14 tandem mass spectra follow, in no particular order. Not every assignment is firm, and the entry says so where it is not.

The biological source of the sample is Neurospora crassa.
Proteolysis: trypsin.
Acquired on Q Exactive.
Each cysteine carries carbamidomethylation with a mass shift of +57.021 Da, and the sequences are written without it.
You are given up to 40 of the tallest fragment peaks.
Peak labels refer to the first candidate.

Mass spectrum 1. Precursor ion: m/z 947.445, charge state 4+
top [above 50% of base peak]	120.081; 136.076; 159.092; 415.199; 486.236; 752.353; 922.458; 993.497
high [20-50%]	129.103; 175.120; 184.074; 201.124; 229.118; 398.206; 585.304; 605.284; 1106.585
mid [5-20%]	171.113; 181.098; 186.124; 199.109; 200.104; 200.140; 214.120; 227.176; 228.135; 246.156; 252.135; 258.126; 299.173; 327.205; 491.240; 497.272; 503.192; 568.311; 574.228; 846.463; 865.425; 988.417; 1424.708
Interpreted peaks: 120.081 [Imm-F] | 136.076 [Imm-Y] | 159.092 [Imm-W] | 171.113 [internal-AV] | 175.120 [y1] | 181.098 [internal-PT-H2O] | 199.109 [internal-PT] | 200.104 [internal-AQ] | 200.140 [internal-QV-CO] | 201.124 [a2] | 228.135 [internal-QV] | 229.118 [b2] | 246.156 [y2] | 258.126 [internal-WA] | 299.173 [internal-AQV] | 398.206 [internal-PTAQ] | 415.199 [b3] | 486.236 [b4] | 491.240 [y4] | 497.272 [internal-PTAQV] | 568.311 [internal-PTAQVA] | 585.304 [b5] | 605.284 [y5] | 752.353 [y6] | 922.458 [y8] | 988.417 [b9] | 993.497 [y9] | 1106.585 [y10] | 1424.708 [y13]
Candidates:
* DIWAVGDCAVAGYAPTAQVASQEGNFLAGLFNNMAR as its M+2 isotope (about even)
* DIWAVGDCAVAGYAPTAQ[Deamidated]VASQEGNFLAGLFNNMAR as its M+1 isotope (less likely)
* DIWAVGDCAVAGYAPTAQVASQ[Deamidated]EGNFLAGLFNNMAR as its M+1 isotope (less likely)
* DIWAVGDCAVAGYAPTAQVASQEGN[Deamidated]FLAGLFNNMAR as its M+1 isotope (less likely)

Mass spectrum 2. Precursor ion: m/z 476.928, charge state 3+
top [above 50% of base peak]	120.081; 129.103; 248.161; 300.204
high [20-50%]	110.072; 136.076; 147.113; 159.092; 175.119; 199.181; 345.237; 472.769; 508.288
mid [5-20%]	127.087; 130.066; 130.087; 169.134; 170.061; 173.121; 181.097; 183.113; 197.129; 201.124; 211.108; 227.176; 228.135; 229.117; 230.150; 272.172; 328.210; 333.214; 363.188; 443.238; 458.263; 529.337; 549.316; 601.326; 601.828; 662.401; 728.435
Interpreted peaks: 159.092 [Imm-W] | 173.121 [y2^2+] | 175.119 [y1] | 211.108 [b2-NH3] | 228.135 [b2] | 328.210 [y2-NH3] | 345.237 [y2] | 443.238 [y3-NH3] | 472.769 [y9^2+] | 508.288 [y10^2+] | 601.326 [y11^2+] | 601.828 [y11^2+ isotope]
Candidates:
* LNWASGGGLIDR[Methyl]R (about even)

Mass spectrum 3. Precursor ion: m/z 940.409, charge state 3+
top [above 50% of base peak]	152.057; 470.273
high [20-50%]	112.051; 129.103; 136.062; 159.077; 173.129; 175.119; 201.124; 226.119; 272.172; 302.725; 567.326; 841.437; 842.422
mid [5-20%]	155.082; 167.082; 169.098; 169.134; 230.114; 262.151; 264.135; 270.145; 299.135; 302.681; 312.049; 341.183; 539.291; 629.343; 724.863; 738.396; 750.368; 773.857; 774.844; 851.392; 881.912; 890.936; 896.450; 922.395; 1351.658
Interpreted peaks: 173.129 [a2] | 175.119 [y1] | 201.124 [b2] | 230.114 [internal-AAS] | 270.145 [b3-H3PO4] | 341.183 [b4-H3PO4] | 470.273 [y4] | 539.291 [y5-H3PO4] | 724.863 [y15-H3PO4^2+] | 738.396 [y7-H3PO4] | 773.857 [y15^2+] | 896.450 [y9-H3PO4] | 1351.658 [y14-H3PO4]
Candidates:
* SIS[Phospho]AASAESSTISPPASEASAAQS[Phospho]PPTR as its M+1 isotope (about even)
* S[Phospho]ISAASAESSTISPPASEASAAQS[Phospho]PPTR as its M+1 isotope (less likely)
* SISAASAESSTIS[Phospho]PPASEASAAQS[Phospho]PPTR as its M+1 isotope (less likely)
* SISAAS[Phospho]AESSTISPPASEASAAQS[Phospho]PPTR as its M+1 isotope (less likely)

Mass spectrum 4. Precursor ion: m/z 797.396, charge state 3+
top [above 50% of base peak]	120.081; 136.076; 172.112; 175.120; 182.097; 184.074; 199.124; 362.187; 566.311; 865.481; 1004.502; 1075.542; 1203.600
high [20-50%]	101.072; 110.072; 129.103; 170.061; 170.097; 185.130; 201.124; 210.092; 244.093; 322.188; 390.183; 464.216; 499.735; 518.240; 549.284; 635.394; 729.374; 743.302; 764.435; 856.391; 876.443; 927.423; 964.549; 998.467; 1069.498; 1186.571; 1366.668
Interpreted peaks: 110.072 [Imm-H] | 120.081 [Imm-F] | 175.120 [y1] | 322.188 [y2] | 464.216 [b8^2+] | 499.735 [b9^2+] | 635.394 [y5] | 743.302 [b6] | 764.435 [y6] | 856.391 [b7] | 865.481 [y7] | 927.423 [b8] | 964.549 [y8] | 998.467 [b9] | 1069.498 [b10]
Candidates:
* M[Oxidation]ISHEELAAALDQ[Deamidated]VTETVIFR (about even)

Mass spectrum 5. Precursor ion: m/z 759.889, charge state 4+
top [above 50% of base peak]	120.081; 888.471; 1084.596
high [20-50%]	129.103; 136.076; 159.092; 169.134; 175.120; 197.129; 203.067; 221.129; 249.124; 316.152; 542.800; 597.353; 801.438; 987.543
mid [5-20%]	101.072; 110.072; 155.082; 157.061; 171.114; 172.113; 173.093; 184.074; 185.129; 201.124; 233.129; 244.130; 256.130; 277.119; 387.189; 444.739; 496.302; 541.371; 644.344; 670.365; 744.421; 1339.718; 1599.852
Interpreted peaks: 110.072 [Imm-H] | 120.081 [Imm-F] | 136.076 [Imm-Y] | 155.082 [internal-PG] | 159.092 [Imm-W] | 169.134 [internal-PV-CO] | 171.114 [internal-GL] | 173.093 [internal-AT] | 175.120 [y1] | 185.129 [internal-IA] | 197.129 [internal-PV] | 203.067 [b2] | 221.129 [internal-TF-CO] | 244.130 [internal-VSG] | 249.124 [internal-TF] | 256.130 [internal-PGT] | 316.152 [b3] | 387.189 [b4] | 444.739 [y8^2+] | 496.302 [y4] | 542.800 [y10^2+] | 597.353 [y5] | 670.365 [y13^2+] | 744.421 [y6] | 801.438 [y7] | 888.471 [y8] | 987.543 [y9] | 1084.596 [y10] | 1339.718 [y13] | 1599.852 [y15]
Candidates:
* SDIATFTGLDWTKPYPGTPVSGFTAHLR as its M+1 isotope (highly likely)
Modifications: none; Molecular formula: C140H207N35O41; Monoisotopic mass: 3034.5189 Da; Cleavages seen: 13 of 27; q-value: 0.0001; Order not fixed by the main ion series: S1-D2, T5-K13, P14-Y15, P16-T18, A25-L27

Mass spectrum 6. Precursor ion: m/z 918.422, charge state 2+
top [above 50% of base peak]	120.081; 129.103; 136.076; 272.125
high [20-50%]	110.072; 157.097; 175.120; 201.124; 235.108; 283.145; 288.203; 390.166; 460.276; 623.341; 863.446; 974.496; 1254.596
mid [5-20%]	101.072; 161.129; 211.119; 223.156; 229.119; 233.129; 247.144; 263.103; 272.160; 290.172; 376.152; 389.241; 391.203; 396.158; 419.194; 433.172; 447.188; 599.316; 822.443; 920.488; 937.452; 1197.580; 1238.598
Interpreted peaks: 101.072 [Imm-Q] | 120.081 [Imm-F] | 129.103 [a2] | 136.076 [Imm-Y] | 157.097 [b2] | 235.108 [internal-YA] | 263.103 [internal-DF] | 272.125 [b3] | 272.160 [y2-H2O] | 290.172 [y2] | 376.152 [internal-PYD] | 389.241 [y3] | 419.194 [b4] | 433.172 [internal-GPYD] | 447.188 [internal-PYDA] | 460.276 [y4] | 623.341 [y5] | 822.443 [y7] | 937.452 [y8] | 1197.580 [y10] | 1254.596 [y11]
Candidates:
* GVDFYGPYDAQYAVE[Methyl]K (highly likely)
Modifications: methylation on E15; Molecular formula: C86H118N18O27; Monoisotopic mass: 1834.8414 Da; Cleavages seen: 11 of 15; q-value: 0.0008; Order not fixed by the main ion series: G1-V2, P7-Y8, A10-Q11, E15-K16

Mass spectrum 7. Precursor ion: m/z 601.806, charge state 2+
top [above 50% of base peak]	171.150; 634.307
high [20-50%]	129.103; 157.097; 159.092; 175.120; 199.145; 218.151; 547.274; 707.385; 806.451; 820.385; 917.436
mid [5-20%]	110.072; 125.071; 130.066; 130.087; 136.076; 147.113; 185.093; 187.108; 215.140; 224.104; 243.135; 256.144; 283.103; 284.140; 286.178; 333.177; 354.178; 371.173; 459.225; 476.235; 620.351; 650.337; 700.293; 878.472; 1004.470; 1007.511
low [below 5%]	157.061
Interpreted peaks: 129.103 [y1-H2O] | 130.087 [y1-NH3] | 147.113 [y1] | 157.097 [internal-SP-CO] | 159.092 [Imm-W] | 171.150 [a2] | 185.093 [internal-SP] | 187.108 [internal-VS] | 199.145 [b2] | 218.151 [y2] | 256.144 [internal-PW-CO] | 284.140 [internal-PW] | 286.178 [b3] | 333.177 [y3] | 371.173 [internal-SPW] | 459.225 [y8^2+] | 476.235 [y4] | 547.274 [y5] | 634.307 [y6] | 700.293 [internal-PWSAE[Methyl]D] | 820.385 [y7] | 917.436 [y8] | 1004.470 [y9]
Candidates:
* VVSPWSAE[Methyl]DAK (highly likely)
Modifications: methylation on E8; Molecular formula: C54H83N13O18; Monoisotopic mass: 1201.5979 Da; Cleavages seen: 9 of 10; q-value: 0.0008; Order not fixed by the main ion series: none

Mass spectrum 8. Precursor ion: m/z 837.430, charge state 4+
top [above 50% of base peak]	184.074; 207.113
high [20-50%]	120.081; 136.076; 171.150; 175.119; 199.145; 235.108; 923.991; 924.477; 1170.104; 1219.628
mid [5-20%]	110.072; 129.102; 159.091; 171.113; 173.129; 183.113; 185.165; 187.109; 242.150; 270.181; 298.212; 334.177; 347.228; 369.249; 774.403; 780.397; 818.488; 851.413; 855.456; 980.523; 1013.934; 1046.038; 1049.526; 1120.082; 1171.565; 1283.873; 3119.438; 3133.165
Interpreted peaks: 110.072 [Imm-H] | 120.081 [Imm-F] | 175.119 [y1] | 187.109 [internal-VS] | 207.113 [a2] | 235.108 [b2] | 298.212 [internal-AIL] | 334.177 [b3] | 369.249 [internal-AAIL] | 780.397 [y20^3+] | 855.456 [y15^2+] | 923.991 [y16^2+] | 980.523 [y17^2+] | 1046.038 [y18^2+] | 1170.104 [y20^2+] | 1219.628 [y21^2+]
Candidates:
* SFVSSAESLVTFMLHSSAAILNQETHNLRR as its M+1 isotope (highly likely)
Modifications: none; Molecular formula: C145H233N43O46S; Monoisotopic mass: 3344.6936 Da; Cleavages seen: 9 of 29; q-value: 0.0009; Order not fixed by the main ion series: S1-F2, S4-L9, T11-F12, S16-R29

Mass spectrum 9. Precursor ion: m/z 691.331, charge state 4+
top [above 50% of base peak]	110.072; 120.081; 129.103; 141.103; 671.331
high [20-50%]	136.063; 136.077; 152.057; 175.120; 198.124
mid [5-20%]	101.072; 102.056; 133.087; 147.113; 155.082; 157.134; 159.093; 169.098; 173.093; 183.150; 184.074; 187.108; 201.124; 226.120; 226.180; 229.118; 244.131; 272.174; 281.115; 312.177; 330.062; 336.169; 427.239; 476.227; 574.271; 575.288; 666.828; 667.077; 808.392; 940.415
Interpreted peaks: 102.056 [Imm-E] | 110.072 [Imm-H] | 169.098 [b2-H2O] | 175.120 [y1] | 187.108 [b2] | 272.174 [y2] | 336.169 [y6^2+] | 574.271 [y5] | 575.288 [y11^2+] | 671.331 [y6] | 808.392 [y7]
Candidates:
* VSSKIDVS[Phospho]DKTEELNGAVHPGMNPR as its M+2 isotope (less likely)
* VSS[Phospho]KIDVSDKTEELNGAVHPGMNPR as its M+2 isotope (less likely)
* VSSKIDVSDKT[Phospho]EELNGAVHPGMNPR as its M+2 isotope (less likely)
* VS[Phospho]SKIDVSDKTEELNGAVHPGMNPR as its M+2 isotope (less likely)

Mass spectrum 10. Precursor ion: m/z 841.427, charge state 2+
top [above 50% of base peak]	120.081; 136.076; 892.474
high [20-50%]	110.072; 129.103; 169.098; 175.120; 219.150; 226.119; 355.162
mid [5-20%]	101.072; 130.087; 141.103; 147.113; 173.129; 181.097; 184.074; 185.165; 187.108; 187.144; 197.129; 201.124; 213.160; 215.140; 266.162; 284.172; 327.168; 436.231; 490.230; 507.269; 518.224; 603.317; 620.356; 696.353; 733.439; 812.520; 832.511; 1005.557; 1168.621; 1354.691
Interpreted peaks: 120.081 [Imm-F] | 136.076 [Imm-Y] | 141.103 [internal-AP-CO] | 169.098 [internal-AP] | 175.120 [y1] | 197.129 [internal-PV] | 226.119 [internal-PAG] | 327.168 [b4] | 355.162 [internal-PAGE] | 518.224 [internal-PAGEY] | 696.353 [y6] | 892.474 [y8] | 1005.557 [y9] | 1168.621 [y10] | 1354.691 [y12]
Candidates:
* SAPAGEYLPVGSFMVR as its M+1 isotope (highly likely)
Modifications: none; Molecular formula: C76H117N19O22S; Monoisotopic mass: 1679.8341 Da; Cleavages seen: 6 of 15; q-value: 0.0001; Order not fixed by the main ion series: S1-A4, G5-E6, P9-V10, G11-V15

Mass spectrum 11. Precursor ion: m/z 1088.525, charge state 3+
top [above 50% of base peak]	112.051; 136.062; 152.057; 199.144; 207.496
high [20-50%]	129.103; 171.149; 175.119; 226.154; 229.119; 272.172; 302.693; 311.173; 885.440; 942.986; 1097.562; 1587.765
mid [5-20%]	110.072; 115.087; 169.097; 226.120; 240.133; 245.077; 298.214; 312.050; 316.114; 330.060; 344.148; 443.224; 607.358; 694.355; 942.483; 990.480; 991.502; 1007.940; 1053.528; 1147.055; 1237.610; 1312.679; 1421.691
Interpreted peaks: 171.149 [a2] | 175.119 [y1] | 199.144 [b2] | 240.133 [internal-AAP] | 272.172 [y2] | 298.214 [b3] | 311.173 [internal-AAPA] | 316.114 [internal-DEA] | 443.224 [y9^2+] | 885.440 [y9] | 942.483 [y20-H3PO4^2+] | 942.986 [y20-H3PO4^2+ isotope] | 1053.528 [y11] | 1097.562 [y24-H3PO4^2+] | 1237.610 [y13] | 1421.691 [y15] | 1587.765 [y17-H3PO4]
Candidates:
* VVVEDEASAAPAAAPKAPS[Phospho]PSPSPAPPSGSSTPR as its M+1 isotope (about even)
* VVVEDEASAAPAAAPKAPSPS[Phospho]PSPAPPSGSSTPR as its M+1 isotope (less likely)

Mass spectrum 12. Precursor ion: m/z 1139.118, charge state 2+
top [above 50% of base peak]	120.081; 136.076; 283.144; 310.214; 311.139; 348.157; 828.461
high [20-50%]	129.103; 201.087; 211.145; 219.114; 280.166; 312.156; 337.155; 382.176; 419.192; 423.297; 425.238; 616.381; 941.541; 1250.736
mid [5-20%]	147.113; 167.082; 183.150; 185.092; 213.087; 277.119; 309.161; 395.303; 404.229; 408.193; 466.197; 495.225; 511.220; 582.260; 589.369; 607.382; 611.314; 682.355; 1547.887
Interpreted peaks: 120.081 [Imm-F] | 129.103 [y1-H2O] | 136.076 [Imm-Y] | 147.113 [y1] | 167.082 [internal-PS-H2O] | 183.150 [internal-LP-CO] | 185.092 [internal-PS] | 201.087 [internal-AE] | 211.145 [internal-LP] | 213.087 [internal-PD] | 219.114 [internal-FA] | 277.119 [internal-EF] | 283.144 [a2] | 310.214 [internal-PLV] | 311.139 [b2] | 312.156 [internal-PDV] | 348.157 [internal-FAE] | 382.176 [b3] | 404.229 [y3] | 419.192 [internal-AEFA] | 423.297 [internal-LPLV] | 425.238 [internal-VIPD] | 495.225 [internal-FAEF] | 511.220 [b4] | 607.382 [internal-PSLPLV] | 611.314 [internal-PDVLW] | 616.381 [y5] | 682.355 [internal-PDVLWA] | 828.461 [y7] | 941.541 [y8]
Candidates:
* YFAEFAPSLPLVIPDVLWAK as its M+1 isotope (highly likely)
Modifications: none; Molecular formula: C114H166N22O27; Monoisotopic mass: 2275.2293 Da; Cleavages seen: 8 of 19; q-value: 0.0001; Order not fixed by the main ion series: Y1-F2, F5-V12, P14-D15, V16-L17, W18-A19

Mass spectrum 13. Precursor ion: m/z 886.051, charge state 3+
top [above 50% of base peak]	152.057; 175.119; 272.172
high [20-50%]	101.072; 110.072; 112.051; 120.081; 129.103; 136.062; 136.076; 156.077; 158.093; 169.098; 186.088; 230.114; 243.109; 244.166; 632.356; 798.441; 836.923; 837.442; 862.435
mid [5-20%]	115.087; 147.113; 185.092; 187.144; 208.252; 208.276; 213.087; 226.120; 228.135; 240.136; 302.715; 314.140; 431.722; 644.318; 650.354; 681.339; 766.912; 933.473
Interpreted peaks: 101.072 [Imm-Q] | 129.103 [y1-H2O] | 147.113 [y1] | 158.093 [a2] | 186.088 [b2] | 228.135 [internal-GGL] | 243.109 [b3] | 431.722 [y8^2+] | 650.354 [y6] | 798.441 [y8-CH4SO] | 836.923 [y18^2+] | 862.435 [y8] | 933.473 [y9]
Candidates:
* NAGDMS[Phospho]PTEQAAGGQGGLAPDTAAM[Oxidation]LK as its M+1 isotope (highly likely)
Modifications: phosphorylation on S6 and oxidation on M25; Molecular formula: C104H172N31O44PS2; Monoisotopic mass: 2654.1353 Da; Cleavages seen: 7 of 26; Order not fixed by the main ion series: N1-A2, D4-E9, Q10-L18, P20-D21, T22-L26

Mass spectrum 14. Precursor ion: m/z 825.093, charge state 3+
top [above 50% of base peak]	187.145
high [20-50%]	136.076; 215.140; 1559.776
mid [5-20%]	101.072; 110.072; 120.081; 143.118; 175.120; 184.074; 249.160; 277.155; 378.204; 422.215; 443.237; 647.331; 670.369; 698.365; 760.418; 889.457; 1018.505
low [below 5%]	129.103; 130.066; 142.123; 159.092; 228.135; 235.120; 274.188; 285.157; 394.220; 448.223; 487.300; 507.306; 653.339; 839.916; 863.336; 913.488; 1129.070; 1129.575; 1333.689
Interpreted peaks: 110.072 [Imm-H] | 136.076 [Imm-Y] | 175.120 [y1] | 187.145 [a2] | 215.140 [b2] | 228.135 [internal-NI] | 235.120 [internal-HP] | 249.160 [internal-IY-CO] | 274.188 [y2] | 277.155 [internal-IY] | 285.157 [internal-LGN] | 378.204 [b3] | 422.215 [internal-GNIH] | 448.223 [internal-YLGN] | 487.300 [y4] | 647.331 [y5] | 760.418 [y6] | 839.916 [y14-H2O^2+] | 889.457 [y7] | 1018.505 [y8] | 1129.070 [y19^2+] | 1129.575 [y19^2+ isotope] | 1333.689 [y11] | 1559.776 [y13]
Candidates:
* TIYLGNIHPETTIEEICNVVR as its M+2 isotope (more likely than not)
* TIYLGN[Deamidated]IHPETTIEEICNVVR as its M+1 isotope (less likely)